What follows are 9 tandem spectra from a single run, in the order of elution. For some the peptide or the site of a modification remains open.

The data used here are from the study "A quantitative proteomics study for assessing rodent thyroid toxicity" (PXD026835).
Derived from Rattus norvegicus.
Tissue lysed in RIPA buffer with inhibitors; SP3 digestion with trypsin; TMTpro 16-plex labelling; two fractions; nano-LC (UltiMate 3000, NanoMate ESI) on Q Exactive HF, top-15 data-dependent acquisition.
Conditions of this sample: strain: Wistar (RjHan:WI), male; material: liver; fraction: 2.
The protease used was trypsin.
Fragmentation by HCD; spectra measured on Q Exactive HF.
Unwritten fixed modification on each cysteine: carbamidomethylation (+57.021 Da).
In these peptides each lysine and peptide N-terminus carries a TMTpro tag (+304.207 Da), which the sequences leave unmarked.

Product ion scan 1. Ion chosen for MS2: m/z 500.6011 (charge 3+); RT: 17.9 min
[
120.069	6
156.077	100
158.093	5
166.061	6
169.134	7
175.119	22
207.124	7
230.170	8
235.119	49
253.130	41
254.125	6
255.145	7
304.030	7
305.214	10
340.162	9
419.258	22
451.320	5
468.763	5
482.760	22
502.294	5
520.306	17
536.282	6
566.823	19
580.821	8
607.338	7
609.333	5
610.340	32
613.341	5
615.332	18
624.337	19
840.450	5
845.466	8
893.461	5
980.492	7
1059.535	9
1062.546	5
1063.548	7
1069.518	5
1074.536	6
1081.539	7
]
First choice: NTSSNRPVSPH, probability 99%
PTMs: only the fixed ones
Calculated monoisotopic mass: 1498.7813 Da
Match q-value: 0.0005
Neutral mass: 1498.781 Da
Stretches of unproven order: S4-R6, P7-V8
Matched peaks: {"156.08": "y1", "235.12": "y2-H2O", "253.13": "y2", "305.21": "cleaved tag", "340.16": "y3", "419.26": "b1", "482.76": "b6++", "502.29": "b2-H2O", "520.31": "b2", "536.28": "y5", "580.82": "b8++", "607.34": "b3", "615.33": "b9-H2O++", "624.34": "b9++", "893.46": "y8", "980.49": "y9", "1081.54": "y10"}

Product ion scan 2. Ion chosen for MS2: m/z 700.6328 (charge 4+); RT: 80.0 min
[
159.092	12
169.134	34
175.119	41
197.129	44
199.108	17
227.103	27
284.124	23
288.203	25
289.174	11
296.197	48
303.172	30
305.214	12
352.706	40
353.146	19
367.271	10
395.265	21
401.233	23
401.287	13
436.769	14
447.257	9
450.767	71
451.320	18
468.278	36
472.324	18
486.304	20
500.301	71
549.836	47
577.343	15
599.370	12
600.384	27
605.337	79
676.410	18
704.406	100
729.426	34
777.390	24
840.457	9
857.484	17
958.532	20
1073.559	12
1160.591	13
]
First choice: YHVPVVVVPEGSASDTQEQAILR picked at isotope +1, probability 99%
PTMs: only the fixed ones
Calculated monoisotopic mass: 2797.4935 Da
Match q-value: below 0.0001
Neutral mass: 2798.502 Da (M+1 peak)
Stretches of unproven order: P9-A13
Matched peaks: {"169.13": "internal VP-CO", "175.12": "y1", "197.13": "internal VP", "199.11": "internal PE-CO", "227.10": "internal PE", "284.12": "internal PEG", "288.20": "y2", "296.20": "internal VPV", "303.17": "b2++", "305.21": "cleaved tag", "352.71": "b3++", "395.27": "internal VPVV", "401.23": "b4++", "401.29": "y3", "450.77": "b5++", "468.28": "b1", "472.32": "y4", "500.30": "b6++", "549.84": "b7++", "577.34": "a2", "599.37": "b8++", "600.38": "y5", "605.34": "b2", "676.41": "a3", "704.41": "b3", "729.43": "y6", "840.46": "y7-NH3", "857.48": "y7", "958.53": "y8", "1073.56": "y9", "1160.59": "y10"}

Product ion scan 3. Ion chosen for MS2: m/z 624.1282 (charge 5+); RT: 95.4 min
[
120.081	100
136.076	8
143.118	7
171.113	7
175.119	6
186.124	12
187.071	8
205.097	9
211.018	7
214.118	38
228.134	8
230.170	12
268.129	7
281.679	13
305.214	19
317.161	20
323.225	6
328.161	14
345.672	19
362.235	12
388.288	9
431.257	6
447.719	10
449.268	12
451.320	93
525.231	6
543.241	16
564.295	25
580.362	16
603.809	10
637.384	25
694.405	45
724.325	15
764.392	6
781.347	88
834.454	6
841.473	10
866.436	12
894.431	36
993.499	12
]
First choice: GSDCGIVNVNIPTSGAEIGGAFGGEK picked at isotope +2, probability 90%
PTMs: only the fixed ones
Calculated monoisotopic mass: 3113.5949 Da
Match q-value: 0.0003
Neutral mass: 3115.605 Da (M+2 peak)
Stretches of unproven order: N8-A21
Matched peaks: {"120.08": "imm. F", "143.12": "internal GI-CO", "171.11": "internal GI", "186.12": "internal VN-CO", "187.07": "internal GE", "205.10": "internal FG", "214.12": "internal VN", "228.13": "internal NI", "281.68": "y2-H2O++", "305.21": "cleaved tag", "328.16": "internal NVN", "362.24": "b1", "431.26": "b2-H2O", "449.27": "b2", "451.32": "y1", "543.24": "internal PTSGAE", "564.30": "b3", "580.36": "y2", "637.38": "y3", "694.41": "y4", "724.33": "b4", "781.35": "b5", "841.47": "y5", "866.44": "a6", "894.43": "b6", "993.50": "b7"}

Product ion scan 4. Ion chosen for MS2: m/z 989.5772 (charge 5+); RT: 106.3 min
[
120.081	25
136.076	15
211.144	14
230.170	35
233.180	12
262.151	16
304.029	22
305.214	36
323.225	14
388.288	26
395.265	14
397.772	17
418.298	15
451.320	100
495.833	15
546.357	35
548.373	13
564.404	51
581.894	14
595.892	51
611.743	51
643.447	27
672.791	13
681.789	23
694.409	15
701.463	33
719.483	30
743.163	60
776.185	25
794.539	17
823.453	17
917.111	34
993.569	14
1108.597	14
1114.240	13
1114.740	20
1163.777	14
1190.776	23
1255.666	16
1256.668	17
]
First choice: GKPVTVPLKPLIAVPTTSGTGSETTGVAIFDYEHLK picked at isotope +3, probability 90%
PTMs: only the fixed ones
Calculated monoisotopic mass: 4939.8421 Da
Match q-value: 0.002
Neutral mass: 4942.850 Da (M+3 peak)
Stretches of unproven order: G1-K2, P3-V4, P7-K9, P10-L11, P15-I29, Y32-E33
Matched peaks: {"120.08": "imm. F", "136.08": "imm. Y", "211.14": "internal PL", "305.21": "cleaved tag", "395.27": "internal PLIA", "397.77": "b2++", "451.32": "y1", "495.83": "b4++", "546.36": "b5++", "564.40": "y2", "595.89": "b6++", "611.74": "b9+++", "643.45": "internal PLK", "681.79": "b11+++", "701.46": "y3", "719.48": "b12+++", "743.16": "b13+++", "776.19": "b14+++", "794.54": "b2", "917.11": "b9++", "993.57": "y5", "1108.60": "y6", "1114.24": "b13++", "1114.74": "b13++ isotope", "1163.78": "b14++", "1190.78": "b6", "1255.67": "y7", "1256.67": "y7 isotope"}

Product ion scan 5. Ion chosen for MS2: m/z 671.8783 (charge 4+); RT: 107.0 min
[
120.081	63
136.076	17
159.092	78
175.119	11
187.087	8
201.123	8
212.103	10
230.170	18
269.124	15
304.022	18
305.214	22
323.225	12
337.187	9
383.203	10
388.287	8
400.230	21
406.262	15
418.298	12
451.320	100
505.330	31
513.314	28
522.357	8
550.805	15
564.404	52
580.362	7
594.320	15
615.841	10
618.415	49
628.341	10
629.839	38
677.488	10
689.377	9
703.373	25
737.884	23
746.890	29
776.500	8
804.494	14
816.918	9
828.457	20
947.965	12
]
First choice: IRPEGQDSAFSWTDLLIK, probability 99%
PTMs: only the fixed ones
Calculated monoisotopic mass: 2683.4830 Da
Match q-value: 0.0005
Neutral mass: 2683.484 Da
Stretches of unproven order: R2-D7, W12-D14
Matched peaks: {"120.08": "imm. F", "159.09": "imm. W", "305.21": "cleaved tag", "383.20": "internal RPE", "418.30": "b1", "451.32": "y1", "550.81": "b7++", "564.40": "y2", "594.32": "b8++", "629.84": "b9++", "677.49": "y3", "703.37": "b10++", "737.88": "b11-H2O++", "746.89": "b11++", "947.97": "b14++"}

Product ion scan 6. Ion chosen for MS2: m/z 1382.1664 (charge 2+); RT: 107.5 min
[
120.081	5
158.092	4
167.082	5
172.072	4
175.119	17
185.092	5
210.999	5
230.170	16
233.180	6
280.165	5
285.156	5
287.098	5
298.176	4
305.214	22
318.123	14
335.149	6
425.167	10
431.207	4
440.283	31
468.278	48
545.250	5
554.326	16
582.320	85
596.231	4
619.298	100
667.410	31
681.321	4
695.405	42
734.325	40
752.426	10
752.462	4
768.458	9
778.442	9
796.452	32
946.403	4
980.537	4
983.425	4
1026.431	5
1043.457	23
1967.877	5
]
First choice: YNLTPSIFFCATPPDDGNLCR picked at isotope +1, probability 99%
PTMs: only the fixed ones
Calculated monoisotopic mass: 2761.3165 Da
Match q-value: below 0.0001
Neutral mass: 2762.318 Da (M+1 peak)
Stretches of unproven order: P5-S6, I7-T12, P14-D15, G17-L19
Matched peaks: {"120.08": "imm. F", "158.09": "y1-NH3", "167.08": "internal PS-H2O", "172.07": "internal GN", "175.12": "y1", "185.09": "internal PS", "280.17": "internal PSI-H2O", "285.16": "internal GNL", "287.10": "internal DGN", "298.18": "internal PSI", "305.21": "cleaved tag", "318.12": "y2-NH3", "335.15": "y2", "425.17": "internal PPDD", "431.21": "y3-NH3", "440.28": "a1", "468.28": "b1", "545.25": "y4-NH3", "554.33": "a2", "582.32": "b2", "596.23": "internal PPDDGN", "619.30": "y5", "667.41": "a3", "695.41": "b3", "734.33": "y6", "768.46": "a4", "778.44": "b4-H2O", "796.45": "b4", "946.40": "y8", "980.54": "b6", "1026.43": "y9-NH3", "1043.46": "y9"}

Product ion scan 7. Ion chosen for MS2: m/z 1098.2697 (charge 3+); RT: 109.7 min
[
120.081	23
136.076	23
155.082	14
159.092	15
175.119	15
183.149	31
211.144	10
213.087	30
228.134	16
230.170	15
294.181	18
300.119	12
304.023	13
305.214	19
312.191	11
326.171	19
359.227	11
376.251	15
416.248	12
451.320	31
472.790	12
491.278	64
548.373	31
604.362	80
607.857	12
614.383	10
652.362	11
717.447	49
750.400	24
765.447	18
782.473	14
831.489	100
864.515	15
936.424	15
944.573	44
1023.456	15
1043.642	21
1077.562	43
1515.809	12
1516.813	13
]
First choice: ADIINIVNGPITYSPDILPMVGPHQGVR picked at isotope +2, probability 90%
PTMs: only the fixed ones
Calculated monoisotopic mass: 3289.7818 Da
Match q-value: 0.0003
Neutral mass: 3291.787 Da (M+2 peak)
Stretches of unproven order: N8-S14, P15-D16, P19-V21, G22-V27
Matched peaks: {"136.08": "imm. Y", "155.08": "internal GP", "175.12": "y1", "183.15": "internal PI-CO", "211.14": "internal PI", "213.09": "internal PD", "228.13": "internal IN", "294.18": "internal PIT-H2O", "300.12": "internal SPD", "305.21": "cleaved tag", "312.19": "internal PIT", "326.17": "internal PDI", "376.25": "b1", "491.28": "b2", "604.36": "b3", "652.36": "y12++", "717.45": "b4", "750.40": "y7", "831.49": "b5", "944.57": "b6", "1043.64": "b7", "1077.56": "y10", "1515.81": "y14", "1516.81": "y14 isotope"}

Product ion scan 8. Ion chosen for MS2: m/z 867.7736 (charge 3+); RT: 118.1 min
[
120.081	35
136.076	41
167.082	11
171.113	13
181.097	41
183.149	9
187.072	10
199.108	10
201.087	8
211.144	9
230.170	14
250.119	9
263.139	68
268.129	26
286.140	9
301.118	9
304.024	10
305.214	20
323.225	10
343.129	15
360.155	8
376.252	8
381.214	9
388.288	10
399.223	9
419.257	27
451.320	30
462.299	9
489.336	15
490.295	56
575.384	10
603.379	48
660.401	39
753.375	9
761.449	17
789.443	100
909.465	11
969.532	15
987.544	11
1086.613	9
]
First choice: NAIGEPTVPSTLAEEFTYNPF, probability 90%
PTMs: only the fixed ones
Calculated monoisotopic mass: 2600.2971 Da
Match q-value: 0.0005
Neutral mass: 2600.299 Da
Stretches of unproven order: P6-T7, P9-N19, P20-F21
Matched peaks: {"120.08": "imm. F", "136.08": "imm. Y", "171.11": "internal IG", "181.10": "internal PT-H2O", "187.07": "internal GE", "199.11": "internal PT", "201.09": "internal AE", "263.14": "y2", "268.13": "internal PST-H2O", "286.14": "internal PST", "305.21": "cleaved tag", "360.16": "y3-NH3", "399.22": "internal PSTL", "419.26": "b1", "462.30": "a2", "490.30": "b2", "575.38": "a3", "603.38": "b3", "660.40": "b4", "761.45": "a5", "789.44": "b5", "969.53": "b7-H2O", "987.54": "b7", "1086.61": "b8"}

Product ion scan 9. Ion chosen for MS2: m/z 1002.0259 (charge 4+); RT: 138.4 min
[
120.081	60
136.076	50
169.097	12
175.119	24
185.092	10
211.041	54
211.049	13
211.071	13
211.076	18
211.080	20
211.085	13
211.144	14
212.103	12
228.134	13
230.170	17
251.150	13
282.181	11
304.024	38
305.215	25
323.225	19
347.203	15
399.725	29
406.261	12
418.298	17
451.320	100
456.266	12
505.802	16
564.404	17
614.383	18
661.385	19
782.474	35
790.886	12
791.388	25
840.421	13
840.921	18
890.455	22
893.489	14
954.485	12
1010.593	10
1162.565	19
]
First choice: LSTETGFALLGGHPSFLTTQDIHLGVNESLTDTAR picked at isotope +2, probability 60%
Neutral mass: 4004.074 Da (M+2 peak)
Matched peaks: {"120.08": "imm. F", "175.12": "y1", "305.22": "cleaved tag", "347.20": "y3", "418.30": "b1", "893.49": "b6", "1162.57": "y11"}